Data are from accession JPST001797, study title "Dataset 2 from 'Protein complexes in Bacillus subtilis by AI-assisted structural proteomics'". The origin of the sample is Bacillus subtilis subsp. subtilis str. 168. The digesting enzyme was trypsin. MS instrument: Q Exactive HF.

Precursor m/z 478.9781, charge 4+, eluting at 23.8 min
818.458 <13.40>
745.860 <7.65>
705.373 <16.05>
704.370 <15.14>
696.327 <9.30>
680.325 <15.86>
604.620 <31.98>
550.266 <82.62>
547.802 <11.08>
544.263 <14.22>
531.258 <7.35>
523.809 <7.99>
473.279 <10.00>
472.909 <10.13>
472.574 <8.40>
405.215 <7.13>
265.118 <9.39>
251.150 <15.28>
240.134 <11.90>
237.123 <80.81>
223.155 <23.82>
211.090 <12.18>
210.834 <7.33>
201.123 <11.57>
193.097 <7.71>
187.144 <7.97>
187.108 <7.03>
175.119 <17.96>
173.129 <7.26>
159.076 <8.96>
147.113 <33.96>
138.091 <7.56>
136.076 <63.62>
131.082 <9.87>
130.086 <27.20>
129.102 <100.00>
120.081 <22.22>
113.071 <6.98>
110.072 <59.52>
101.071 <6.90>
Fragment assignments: y1 +K 147.113; y11++ 696.327; y12++ +V 745.860; y13+++ +T 531.258; y14+++ +G 550.266; y15+++ +Y 604.620; b2 +TY 265.118; y1-H2O 129.102; y1-NH3 130.086; a2 237.123; int(GT-CO) 131.082; int(GT) 159.076; int(TV-CO) 173.129; int(TV) 201.123; immonium H 110.072; immonium Y 136.076
Best candidate: TYGTVEKNEHDYESLK
Certainty: 90%
Alternatives: nothing close
Modifications: none | Formula: C83H125N21O31 | Theoretical neutral mass: 1911.8850 Da | Error: -0.9 ppm | Explained intensity: 66% | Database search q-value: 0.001 | From protein: Uncharacterized protein YddM (yddM, P96650) | Residues: 285-300 | Organism: Bacillus subtilis | Stretches of unproven order: E6-L15